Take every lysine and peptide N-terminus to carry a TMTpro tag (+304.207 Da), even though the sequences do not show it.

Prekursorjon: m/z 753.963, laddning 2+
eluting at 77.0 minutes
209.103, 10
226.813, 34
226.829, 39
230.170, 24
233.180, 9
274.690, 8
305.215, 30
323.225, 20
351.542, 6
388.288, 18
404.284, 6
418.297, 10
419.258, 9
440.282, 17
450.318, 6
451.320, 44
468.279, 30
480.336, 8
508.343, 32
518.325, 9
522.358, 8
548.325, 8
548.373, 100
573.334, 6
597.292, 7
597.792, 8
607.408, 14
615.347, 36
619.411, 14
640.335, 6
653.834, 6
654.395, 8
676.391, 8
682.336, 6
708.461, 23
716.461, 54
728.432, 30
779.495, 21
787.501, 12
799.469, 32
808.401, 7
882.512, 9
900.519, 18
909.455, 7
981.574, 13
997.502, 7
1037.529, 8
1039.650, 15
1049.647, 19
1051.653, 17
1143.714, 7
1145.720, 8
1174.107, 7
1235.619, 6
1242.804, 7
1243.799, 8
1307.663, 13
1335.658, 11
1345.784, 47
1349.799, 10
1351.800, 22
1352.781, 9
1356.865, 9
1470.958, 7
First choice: YFLATVGK (prob. 99%)
Modified residues: only the fixed ones; Matched intensity: 34%; Cleavages seen: 7 of 7; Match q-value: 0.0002
Ions assigned:
y(1) +K	451.320
y(2) +G	508.343
y(3) +V	607.408
y(4) +T	708.461
y(5) +A	779.495
y(7) +FL	1039.650
b(1) +Y	468.279
b(2) +F	615.347
b(3) +L	728.432
b(4) +A	799.469
b(5) +T	900.519
b(5)-18	882.512
b(6)-18	981.574
a(1)	440.282
whole tag	305.215

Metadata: Proteolysis was carried out with trypsin. Source instrument: Orbitrap Fusion Lumos.